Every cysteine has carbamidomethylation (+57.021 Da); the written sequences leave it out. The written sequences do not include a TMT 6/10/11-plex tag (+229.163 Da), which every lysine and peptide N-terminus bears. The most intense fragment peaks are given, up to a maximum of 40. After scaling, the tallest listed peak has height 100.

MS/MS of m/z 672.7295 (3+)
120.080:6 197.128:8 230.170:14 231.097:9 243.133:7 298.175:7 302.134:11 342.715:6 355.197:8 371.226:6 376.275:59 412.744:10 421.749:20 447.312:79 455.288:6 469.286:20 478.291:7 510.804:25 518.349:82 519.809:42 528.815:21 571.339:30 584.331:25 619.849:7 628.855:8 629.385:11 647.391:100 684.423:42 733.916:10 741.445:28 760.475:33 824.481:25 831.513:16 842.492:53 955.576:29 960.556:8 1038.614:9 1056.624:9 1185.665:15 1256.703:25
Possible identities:
1. VNQIGTLTEAIQ(deam)AAK, probability 99%
Modifications: deamidation on Q12
Calculated monoisotopic mass: 2015.1669 Da
Mass error: -0.1 ppm
Explained intensity: 74%
Cleavages seen: 12 of 14
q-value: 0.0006
Taxon: Chaetomium thermophilum
Fragment ions: 647.391 = y4, 518.349 = y3, 447.312 = y2, 376.275 = y1, 842.492 = b6, 684.423 = b4, 760.475 = y5, 571.339 = b3, 955.576 = b7, 741.445 = b5, 1256.703 = b10, 824.481 = b6-H2O, 831.513 = y6, 1185.665 = b9, 230.170 = intact tag, 629.385 = y4-H2O, 302.134 = int(TEA), 1056.624 = b8, 1038.614 = b8-H2O, 231.097 = int(TE), 960.556 = y7, 243.133 = int(IQ(deam))

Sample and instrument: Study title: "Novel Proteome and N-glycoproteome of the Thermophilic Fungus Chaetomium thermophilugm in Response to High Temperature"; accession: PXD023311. Sampled organism(s): Thermochaetoides thermophila. Sample details: strain: CGMCC 3.17990; material: mycelium; medium: CCM medium; time: 3 days growth; temperature: 30, 50 and 55 °C mixed in one TMT set; fraction: 7. The proteins underwent trypsin digestion. The mass spectrometer used was Q Exactive Plus, with HCD as the fragmentation method.